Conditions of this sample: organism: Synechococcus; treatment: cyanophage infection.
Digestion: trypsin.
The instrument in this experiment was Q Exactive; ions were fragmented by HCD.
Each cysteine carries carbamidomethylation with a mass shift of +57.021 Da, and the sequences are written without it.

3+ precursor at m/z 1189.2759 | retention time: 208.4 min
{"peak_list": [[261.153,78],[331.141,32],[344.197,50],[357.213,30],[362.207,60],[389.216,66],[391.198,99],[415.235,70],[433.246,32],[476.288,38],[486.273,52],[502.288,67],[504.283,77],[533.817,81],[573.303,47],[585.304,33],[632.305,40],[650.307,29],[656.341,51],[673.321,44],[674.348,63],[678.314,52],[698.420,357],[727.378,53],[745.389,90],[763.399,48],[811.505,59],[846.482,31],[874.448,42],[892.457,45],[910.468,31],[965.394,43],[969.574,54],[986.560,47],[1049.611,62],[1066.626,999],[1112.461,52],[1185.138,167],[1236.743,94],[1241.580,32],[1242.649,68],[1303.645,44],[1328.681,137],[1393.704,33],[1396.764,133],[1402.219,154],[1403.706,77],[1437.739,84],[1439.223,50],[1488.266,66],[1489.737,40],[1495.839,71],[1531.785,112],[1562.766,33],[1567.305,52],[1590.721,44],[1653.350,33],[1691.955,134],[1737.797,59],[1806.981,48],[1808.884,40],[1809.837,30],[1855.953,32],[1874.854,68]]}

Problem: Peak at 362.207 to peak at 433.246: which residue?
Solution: They sit 71.039 apart, and that matches alanine (A) (residue mass 71.037).

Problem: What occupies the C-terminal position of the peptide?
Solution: Lysine [K].

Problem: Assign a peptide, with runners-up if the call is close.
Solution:
1) IFTAASTAFGDDPNTHIDPVVCGLPGTLPVLNQK, 0.99

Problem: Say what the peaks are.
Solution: 331.141 is internal CGL; 344.197 is b3-H2O; 362.207 is b3; 389.216 is y3; 391.198 is internal FTAA; 415.235 is b4-H2O; 433.246 is b4; 476.288 is y9-H2O++; 486.273 is b5-H2O; 504.283 is b5; 533.817 is y10++; 573.303 is b6-H2O; 674.348 is b7-H2O; 698.420 is y6; 745.389 is b8-H2O; 763.399 is b8; 811.505 is y7; 846.482 is y16++; 892.457 is b9-H2O; 910.468 is b9; 969.574 is y9; 1049.611 is y10-NH3; 1066.626 is y10; 1185.138 is y22++; 1236.743 is y12; 1241.580 is b24-H2O++; 1242.649 is y23++; 1328.681 is y25++; 1393.704 is y26-NH3++; 1396.764 is y13; 1402.219 is y26++; 1437.739 is y27++; 1488.266 is y28++; 1495.839 is y14; 1531.785 is y29++; 1567.305 is y30++; 1653.350 is y32++; 1691.955 is y16; 1806.981 is y17; 1874.854 is b18

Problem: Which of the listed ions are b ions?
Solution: b3, b4, b5, b8, b9 and b18.

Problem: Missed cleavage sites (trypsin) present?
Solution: No, none.

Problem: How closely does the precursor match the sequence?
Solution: m/z (calc) = 1189.2714; error = +3.8 ppm.

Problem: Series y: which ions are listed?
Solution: y3, y6, y7, y9, y10, y12, y13, y14, y16, y17, y22, y23, y25, y26, y27, y28, y29, y30 and y32.